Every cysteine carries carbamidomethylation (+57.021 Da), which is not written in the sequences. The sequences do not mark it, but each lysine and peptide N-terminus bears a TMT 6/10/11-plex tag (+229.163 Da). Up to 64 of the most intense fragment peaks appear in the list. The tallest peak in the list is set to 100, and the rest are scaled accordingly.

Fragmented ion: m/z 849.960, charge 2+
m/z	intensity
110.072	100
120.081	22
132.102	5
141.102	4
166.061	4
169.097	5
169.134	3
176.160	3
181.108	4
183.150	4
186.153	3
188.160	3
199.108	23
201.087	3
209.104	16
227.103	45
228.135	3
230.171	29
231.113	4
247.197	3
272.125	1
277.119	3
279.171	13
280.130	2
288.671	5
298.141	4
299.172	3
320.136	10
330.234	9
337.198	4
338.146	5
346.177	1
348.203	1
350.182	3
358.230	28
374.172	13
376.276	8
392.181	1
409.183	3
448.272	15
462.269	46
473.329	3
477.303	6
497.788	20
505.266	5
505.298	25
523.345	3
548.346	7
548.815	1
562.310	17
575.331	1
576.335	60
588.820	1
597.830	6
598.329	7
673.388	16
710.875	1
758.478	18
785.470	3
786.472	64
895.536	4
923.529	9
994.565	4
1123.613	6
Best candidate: QFAPIHAEAPEFI
Confidence in the match: secure, 99%
Modified residues: only the fixed ones; Chemical formula: C78[13C]4H120N17[15N]O21; Monoisotopic mass: 1697.8980 Da; Intensity explained: 89%; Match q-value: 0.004; From protein: ATP synthase F(1) complex catalytic subunit beta, mitochondrial (Atp5f1b, P56480); Position in protein: 162-174; Protein's organism: Mus musculus; Observed mass: 1697.905 Da
Fragment annotation:
110.072	100	H immonium
120.081	22	F immonium
132.102	5	y1
141.102	4	internal AP-28
166.061	4	unassigned
169.097	5	internal AP
169.134	3	unassigned
176.160	3	unassigned
181.108	4	internal HA-28
183.150	4	unassigned
186.153	3	unassigned
188.160	3	unassigned
199.108	23	internal PE-28
201.087	3	internal AE
209.104	16	internal HA
227.103	45	internal PE
228.135	3	unassigned
230.171	29	tag ion
231.113	4	unassigned
247.197	3	unassigned
272.125	1	internal AEA
277.119	3	internal EF
279.171	13	y2
280.130	2	internal EAP-18
288.671	5	unassigned
298.141	4	internal EAP
299.172	3	unassigned
320.136	10	internal HAE-18
330.234	9	a1
337.198	4	unassigned
338.146	5	internal HAE
346.177	1	unassigned
348.203	1	internal PIH
350.182	3	unassigned
358.230	28	b1
374.172	13	internal PEF
376.276	8	unassigned
392.181	1	unassigned
409.183	3	internal HAEA
448.272	15	unassigned
462.269	46	b6(2+)
473.329	3	unassigned
477.303	6	a2
497.788	20	b7(2+)
505.266	5	y4
505.298	25	b2
523.345	3	unassigned
548.346	7	a3
548.815	1	unassigned
562.310	17	b8(2+)
575.331	1	unassigned
576.335	60	b3
588.820	1	b9-18(2+)
597.830	6	b9(2+)
598.329	7	b9(2+) iso1
673.388	16	b4
710.875	1	b11(2+)
758.478	18	a5
785.470	3	unassigned
786.472	64	b5
895.536	4	a6
923.529	9	b6
994.565	4	b7
1123.613	6	b8

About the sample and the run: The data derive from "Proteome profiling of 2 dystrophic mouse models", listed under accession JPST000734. Organism: Mus musculus. Conditions of this sample: strain: C57BL/6 background; material: tibialis anterior muscle; health: mixed: healthy and Duchenne muscular dystrophy models; time: 80 weeks of age; multiplexed genotypes: wild type, mdx, mdx52 (3 mice each); fraction: IEF fraction 54. Proteins were subjected to digestion with trypsin. For these measurements the instrument was Q Exactive and fragmentation was done by HCD.